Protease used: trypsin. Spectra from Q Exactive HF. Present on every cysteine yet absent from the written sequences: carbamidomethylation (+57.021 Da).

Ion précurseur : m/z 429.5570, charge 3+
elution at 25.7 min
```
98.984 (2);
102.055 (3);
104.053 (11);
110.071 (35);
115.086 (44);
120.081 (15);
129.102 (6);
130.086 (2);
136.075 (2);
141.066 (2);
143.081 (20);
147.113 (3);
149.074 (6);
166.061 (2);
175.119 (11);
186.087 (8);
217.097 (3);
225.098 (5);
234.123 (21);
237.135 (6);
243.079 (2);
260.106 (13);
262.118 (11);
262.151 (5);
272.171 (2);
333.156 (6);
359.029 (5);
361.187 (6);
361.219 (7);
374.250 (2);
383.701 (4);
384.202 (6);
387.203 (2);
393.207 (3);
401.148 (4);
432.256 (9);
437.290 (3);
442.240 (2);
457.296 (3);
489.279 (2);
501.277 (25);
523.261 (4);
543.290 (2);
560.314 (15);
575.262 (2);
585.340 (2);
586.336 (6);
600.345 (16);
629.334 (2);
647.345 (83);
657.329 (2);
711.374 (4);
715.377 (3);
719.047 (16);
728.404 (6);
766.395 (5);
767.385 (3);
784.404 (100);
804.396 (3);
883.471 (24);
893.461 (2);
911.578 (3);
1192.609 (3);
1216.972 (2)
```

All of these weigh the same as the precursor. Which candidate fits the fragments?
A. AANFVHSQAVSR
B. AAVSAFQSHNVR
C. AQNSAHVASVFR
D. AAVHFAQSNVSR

Answer: A
The b and y ions that match come to 10 for A, 3 for B, 1 for C and 5 for D.

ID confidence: 0.99
Ion assignments: [(175.12, "y1 +R"), (262.15, "y2 +S"), (361.22, "y3 +V"), (432.26, "y4 +A"), (560.31, "y5 +Q"), (647.35, "y6 +S"), (784.40, "y7 +H"), (883.47, "y8 +V"), (442.24, "y8^2+"), (143.08, "b2 +AA"), (543.29, "y5-NH3"), (629.33, "y6-H2O"), (766.40, "y7-H2O"), (767.39, "y7-NH3"), (383.70, "y7-H2O^2+"), (115.09, "a2"), (186.09, "internal AN"), (225.10, "internal HS"), (234.12, "internal NF-CO"), (237.14, "internal VH"), (262.12, "internal NF"), (333.16, "internal ANF"), (361.19, "internal NFV"), (384.20, "internal FVH"), (110.07, "H immonium"), (120.08, "F immonium")]